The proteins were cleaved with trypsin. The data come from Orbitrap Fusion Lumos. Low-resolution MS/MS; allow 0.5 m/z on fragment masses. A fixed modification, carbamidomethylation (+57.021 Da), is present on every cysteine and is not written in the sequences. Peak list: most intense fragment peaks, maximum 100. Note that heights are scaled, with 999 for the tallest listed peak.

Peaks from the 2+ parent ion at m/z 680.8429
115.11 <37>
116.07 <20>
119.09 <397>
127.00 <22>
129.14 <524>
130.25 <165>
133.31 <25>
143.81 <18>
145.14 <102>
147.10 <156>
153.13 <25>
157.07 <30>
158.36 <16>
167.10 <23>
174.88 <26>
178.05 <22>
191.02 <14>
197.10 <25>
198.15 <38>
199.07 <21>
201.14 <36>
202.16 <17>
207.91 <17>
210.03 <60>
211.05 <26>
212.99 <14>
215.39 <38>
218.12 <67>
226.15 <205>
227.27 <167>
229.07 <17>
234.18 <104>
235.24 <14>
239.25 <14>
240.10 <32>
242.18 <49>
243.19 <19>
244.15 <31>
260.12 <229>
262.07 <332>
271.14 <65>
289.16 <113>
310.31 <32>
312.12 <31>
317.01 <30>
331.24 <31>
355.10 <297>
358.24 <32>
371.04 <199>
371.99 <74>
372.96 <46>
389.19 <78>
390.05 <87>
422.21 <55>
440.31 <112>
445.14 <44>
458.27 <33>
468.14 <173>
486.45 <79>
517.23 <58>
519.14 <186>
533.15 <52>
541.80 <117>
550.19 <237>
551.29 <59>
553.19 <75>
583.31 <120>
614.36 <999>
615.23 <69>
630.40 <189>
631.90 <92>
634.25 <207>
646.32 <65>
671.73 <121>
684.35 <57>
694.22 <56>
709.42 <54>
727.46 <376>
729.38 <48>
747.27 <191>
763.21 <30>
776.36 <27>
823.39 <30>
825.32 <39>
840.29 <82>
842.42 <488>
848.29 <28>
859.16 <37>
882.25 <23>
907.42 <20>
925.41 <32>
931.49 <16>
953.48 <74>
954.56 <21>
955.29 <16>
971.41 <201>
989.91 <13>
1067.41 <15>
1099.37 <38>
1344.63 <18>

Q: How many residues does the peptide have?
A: 11 residues in total.

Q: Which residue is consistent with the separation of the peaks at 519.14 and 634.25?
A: The interval measures 115.11 and matches aspartate (D), residue mass 115.03.

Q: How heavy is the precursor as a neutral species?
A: Neutral mass: 1359.671 Da; formula: (m/z − 1.00728) × 2.

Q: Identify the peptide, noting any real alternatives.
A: TCKEDLPQELK
Estimated probability: 99%

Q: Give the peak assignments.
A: y1-H2O (129.14), y1 (147.10), a2 (234.18), y2-H2O (242.18), b2-H2O (244.15), y2 (260.12), b2 (262.07), y3 (389.19), b3 (390.05), y4 (517.23), b4 (519.14), y9++ (550.19), y5 (614.36), y5 iso1 (615.23), y10++ (630.40), b5 (634.25), parent-H2O++ (671.73), y6-H2O (709.42), y6 (727.46), b6-H2O (729.38), b6 (747.27), y7-NH3 (825.32), y7 (842.42), y8-H2O (953.48), y8-H2O iso1 (954.56), y8 (971.41)